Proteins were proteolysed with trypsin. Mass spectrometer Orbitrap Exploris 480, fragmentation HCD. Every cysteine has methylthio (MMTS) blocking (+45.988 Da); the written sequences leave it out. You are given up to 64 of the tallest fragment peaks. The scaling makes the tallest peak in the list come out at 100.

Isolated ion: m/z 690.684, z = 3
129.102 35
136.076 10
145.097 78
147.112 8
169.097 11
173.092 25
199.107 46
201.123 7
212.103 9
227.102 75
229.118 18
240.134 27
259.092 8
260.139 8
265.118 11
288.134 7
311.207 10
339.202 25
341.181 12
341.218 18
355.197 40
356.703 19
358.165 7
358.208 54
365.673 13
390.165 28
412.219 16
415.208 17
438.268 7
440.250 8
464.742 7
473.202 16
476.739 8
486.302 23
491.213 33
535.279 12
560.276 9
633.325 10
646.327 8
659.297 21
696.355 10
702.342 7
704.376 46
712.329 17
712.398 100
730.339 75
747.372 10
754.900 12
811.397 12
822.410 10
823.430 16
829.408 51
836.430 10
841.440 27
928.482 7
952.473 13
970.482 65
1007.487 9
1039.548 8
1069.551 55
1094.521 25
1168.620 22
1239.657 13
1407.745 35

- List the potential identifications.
  TAPEYTPAAVVEEPEKPNK
Confidence in the match: very high, 99%

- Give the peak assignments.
  y1-H2O 129.102
imm(Y) 136.076
a2 145.097
y1 147.112
int AP 169.097
b2 173.092
int TP 199.107
int VE-CO 201.123
int PN 212.103
int PE 227.102
int VE 229.118
int PAA 240.134
int EE 259.092
int YT 265.118
int PAAV 339.202
y3-NH3 341.181
int AAVV 341.218
int PEK 355.197
y6++ 356.703
y3 358.208
int PEY 390.165
y7-H2O++ 412.219
int PAAVV 438.268
y8-H2O++ 476.739
y4 486.302
int PEYT 491.213
y9++ 535.279
y17+++ 633.325
y13++ 704.376
y6 712.398
y14++ 754.900
y7-H2O 823.430
y15++ 836.430
y7 841.440
y8-H2O 952.473
y8 970.482
y9 1069.551
y10 1168.620
y11 1239.657
y13 1407.745